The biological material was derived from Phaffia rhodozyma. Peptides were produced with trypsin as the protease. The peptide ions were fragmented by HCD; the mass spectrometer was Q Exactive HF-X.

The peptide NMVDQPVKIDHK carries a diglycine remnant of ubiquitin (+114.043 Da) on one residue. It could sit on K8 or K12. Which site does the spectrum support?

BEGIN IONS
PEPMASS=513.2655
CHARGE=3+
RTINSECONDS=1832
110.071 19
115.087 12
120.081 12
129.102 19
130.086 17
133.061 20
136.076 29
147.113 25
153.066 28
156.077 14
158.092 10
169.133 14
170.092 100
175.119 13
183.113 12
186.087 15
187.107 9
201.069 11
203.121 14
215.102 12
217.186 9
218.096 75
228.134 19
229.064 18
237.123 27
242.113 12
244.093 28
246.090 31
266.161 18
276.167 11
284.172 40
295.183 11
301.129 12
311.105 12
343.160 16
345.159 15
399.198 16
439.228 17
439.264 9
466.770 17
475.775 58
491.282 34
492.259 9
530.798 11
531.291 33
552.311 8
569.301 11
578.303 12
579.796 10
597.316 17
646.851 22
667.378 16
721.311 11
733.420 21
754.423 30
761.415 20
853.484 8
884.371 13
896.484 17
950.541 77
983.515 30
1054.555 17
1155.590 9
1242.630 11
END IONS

The location is K8: NMVDQPVK[GG]IDHK. Placement on K8 fits y1 at 147.113, y2 at 284.172 and y3 at 399.198; placement on K12 does not.

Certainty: 99%
Annotation: 147.113: y1; 284.172: y2; 399.198: y3; 754.423: y5; 853.484: y6; 950.541: y7; 475.775: y7++; 597.316: y9++; 646.851: y10++; 246.090: b2; 345.159: b3; 129.102: y1-H2O; 130.086: y1-NH3; 266.161: y2-H2O; 466.770: y7-H2O++; 530.798: y8-H2O++; 531.291: y8-NH3++; 229.064: b2-NH3; 218.096: a2; 187.107: int. VD-CO; 215.102: int. VD; 244.093: int. DQ; 343.160: int. VDQ; 439.264: int. PVK[GG]; 667.378: int. PVK[GG]ID; 110.071: immonium H